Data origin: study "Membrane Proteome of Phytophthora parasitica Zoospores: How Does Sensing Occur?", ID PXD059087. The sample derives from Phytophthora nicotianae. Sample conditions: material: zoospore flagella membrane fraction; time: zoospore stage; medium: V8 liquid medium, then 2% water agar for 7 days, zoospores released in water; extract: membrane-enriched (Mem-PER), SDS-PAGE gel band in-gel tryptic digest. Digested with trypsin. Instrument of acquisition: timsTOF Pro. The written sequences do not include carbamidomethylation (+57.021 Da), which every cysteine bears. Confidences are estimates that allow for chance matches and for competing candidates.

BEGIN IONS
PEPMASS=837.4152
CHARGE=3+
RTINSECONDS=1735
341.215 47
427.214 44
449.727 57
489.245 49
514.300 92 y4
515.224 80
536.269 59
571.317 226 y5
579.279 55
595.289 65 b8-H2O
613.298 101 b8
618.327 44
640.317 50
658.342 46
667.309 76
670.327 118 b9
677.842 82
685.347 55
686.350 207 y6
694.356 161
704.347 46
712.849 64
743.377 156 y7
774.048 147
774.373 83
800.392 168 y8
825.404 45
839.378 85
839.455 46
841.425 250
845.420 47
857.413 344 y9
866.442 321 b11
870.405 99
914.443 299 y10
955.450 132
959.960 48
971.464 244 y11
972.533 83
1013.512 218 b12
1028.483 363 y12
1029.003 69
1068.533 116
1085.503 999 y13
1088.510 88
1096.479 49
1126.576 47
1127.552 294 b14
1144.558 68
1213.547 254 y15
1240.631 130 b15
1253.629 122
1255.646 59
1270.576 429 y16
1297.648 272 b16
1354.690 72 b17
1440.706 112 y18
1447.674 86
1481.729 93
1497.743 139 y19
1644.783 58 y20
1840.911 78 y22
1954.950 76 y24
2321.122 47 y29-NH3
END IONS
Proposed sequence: ATPGGATGGPVFGGLGGAGGGGGGGDGPIER
Probability correct: 99%
Modified residues: none
Molecular formula: C105H164N34O38
Precursor error: +11.6 ppm
Share of listed intensity explained: 67%
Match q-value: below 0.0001
Protein's organism: Phytophthora nicotianae
Order not shown by the fragments: A1-T7, P10-V11, P28-R31